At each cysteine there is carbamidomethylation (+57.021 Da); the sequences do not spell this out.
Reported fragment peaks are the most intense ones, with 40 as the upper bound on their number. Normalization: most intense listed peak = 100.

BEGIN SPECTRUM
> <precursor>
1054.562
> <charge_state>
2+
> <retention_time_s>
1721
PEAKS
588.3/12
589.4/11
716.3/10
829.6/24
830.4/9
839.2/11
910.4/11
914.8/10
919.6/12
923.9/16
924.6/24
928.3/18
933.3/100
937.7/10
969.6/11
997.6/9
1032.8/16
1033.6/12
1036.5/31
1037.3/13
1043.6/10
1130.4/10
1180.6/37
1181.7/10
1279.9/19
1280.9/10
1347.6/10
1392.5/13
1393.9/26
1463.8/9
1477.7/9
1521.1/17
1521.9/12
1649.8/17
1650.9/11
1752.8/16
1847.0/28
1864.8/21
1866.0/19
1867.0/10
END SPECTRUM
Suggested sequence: no confident match
Neutral mass: 2107.109 Da

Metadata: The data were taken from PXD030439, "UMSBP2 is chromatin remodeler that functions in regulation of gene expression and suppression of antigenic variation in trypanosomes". organism=Trypanosoma brucei. The digesting enzyme was trypsin. Fragmentation by CID; spectra measured on LTQ Orbitrap. The fragment scans are low resolution (about ±0.5 m/z).